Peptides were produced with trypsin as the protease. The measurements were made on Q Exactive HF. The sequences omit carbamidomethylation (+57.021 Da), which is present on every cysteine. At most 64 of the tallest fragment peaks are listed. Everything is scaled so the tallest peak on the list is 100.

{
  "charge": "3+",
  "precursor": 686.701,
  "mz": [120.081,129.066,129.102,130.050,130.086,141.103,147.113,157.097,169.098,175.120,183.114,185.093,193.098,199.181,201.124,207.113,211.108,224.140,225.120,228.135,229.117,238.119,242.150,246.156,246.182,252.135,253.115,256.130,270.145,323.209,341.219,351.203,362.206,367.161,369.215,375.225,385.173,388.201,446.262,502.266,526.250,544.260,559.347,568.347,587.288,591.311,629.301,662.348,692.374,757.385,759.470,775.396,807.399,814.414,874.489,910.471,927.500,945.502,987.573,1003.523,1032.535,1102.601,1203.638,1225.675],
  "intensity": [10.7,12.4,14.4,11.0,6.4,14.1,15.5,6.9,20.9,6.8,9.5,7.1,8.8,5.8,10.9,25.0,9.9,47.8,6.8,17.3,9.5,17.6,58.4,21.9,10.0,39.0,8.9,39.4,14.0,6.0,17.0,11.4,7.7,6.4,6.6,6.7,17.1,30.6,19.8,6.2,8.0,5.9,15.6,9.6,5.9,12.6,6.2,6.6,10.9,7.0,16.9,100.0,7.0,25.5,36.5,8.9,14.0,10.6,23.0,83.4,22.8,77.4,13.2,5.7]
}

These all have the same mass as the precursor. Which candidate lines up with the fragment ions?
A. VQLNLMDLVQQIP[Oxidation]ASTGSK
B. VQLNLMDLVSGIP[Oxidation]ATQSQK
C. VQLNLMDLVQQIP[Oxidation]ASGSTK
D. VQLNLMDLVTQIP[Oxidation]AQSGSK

Best fit: B

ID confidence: 90%
Fragment matches: y1-H2O 129.10, y1-NH3 130.09, y1 147.11, b2-NH3 211.11, b2 228.14, b3-H2O 323.21, b3 341.22, y3 362.21, y7²⁺ 388.20, b5 568.35, y5 591.31, y6 662.35, y7-H2O 757.39, y7 775.40, b7 814.41, b8-NH3 910.47, b8 927.50, y9 945.50, y10 1032.54